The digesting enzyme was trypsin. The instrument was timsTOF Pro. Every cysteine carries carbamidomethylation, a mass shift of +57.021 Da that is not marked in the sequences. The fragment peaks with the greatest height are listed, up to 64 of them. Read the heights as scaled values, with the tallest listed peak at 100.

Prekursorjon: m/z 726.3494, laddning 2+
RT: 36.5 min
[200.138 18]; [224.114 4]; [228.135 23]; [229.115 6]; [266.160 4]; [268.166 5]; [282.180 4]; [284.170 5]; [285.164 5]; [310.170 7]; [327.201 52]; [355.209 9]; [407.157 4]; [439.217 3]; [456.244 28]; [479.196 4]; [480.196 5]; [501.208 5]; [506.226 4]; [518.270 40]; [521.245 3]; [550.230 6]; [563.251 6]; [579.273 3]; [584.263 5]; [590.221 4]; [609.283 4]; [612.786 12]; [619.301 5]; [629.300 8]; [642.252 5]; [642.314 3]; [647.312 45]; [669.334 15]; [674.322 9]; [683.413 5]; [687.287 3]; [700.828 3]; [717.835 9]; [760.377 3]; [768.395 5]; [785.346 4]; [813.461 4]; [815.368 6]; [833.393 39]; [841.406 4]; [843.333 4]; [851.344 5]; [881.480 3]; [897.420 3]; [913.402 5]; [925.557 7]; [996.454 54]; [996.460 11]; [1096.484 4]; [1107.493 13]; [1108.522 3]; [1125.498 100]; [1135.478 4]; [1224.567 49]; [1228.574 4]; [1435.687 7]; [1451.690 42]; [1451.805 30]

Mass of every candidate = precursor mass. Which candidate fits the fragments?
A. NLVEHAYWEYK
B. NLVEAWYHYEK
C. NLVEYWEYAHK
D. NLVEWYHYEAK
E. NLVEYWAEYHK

NLVEYWEYAHK, labeled C. Matched ions (b and y): 10 for A, 10 for B, 15 for C, 11 for D and 13 for E.

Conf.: 0.99
Peaks accounted for: 200.138 -> a2, 228.135 -> b2, 229.115 -> int VE, 266.160 -> y2-H2O, 284.170 -> y2, 327.201 -> b3, 355.209 -> y3, 439.217 -> b4-NH3, 456.244 -> b4, 501.208 -> int EYAH, 518.270 -> y4, 550.230 -> int WEYA, 563.251 -> y8++, 612.786 -> y9++, 619.301 -> b5, 629.300 -> y5-H2O, 642.252 -> int YWEY, 647.312 -> y5, 669.334 -> y10++, 717.835 -> precursor-NH3++, 833.393 -> y6, 996.460 -> y7, 1107.493 -> y8-H2O, 1125.498 -> y8, 1224.567 -> y9, 1451.690 -> precursor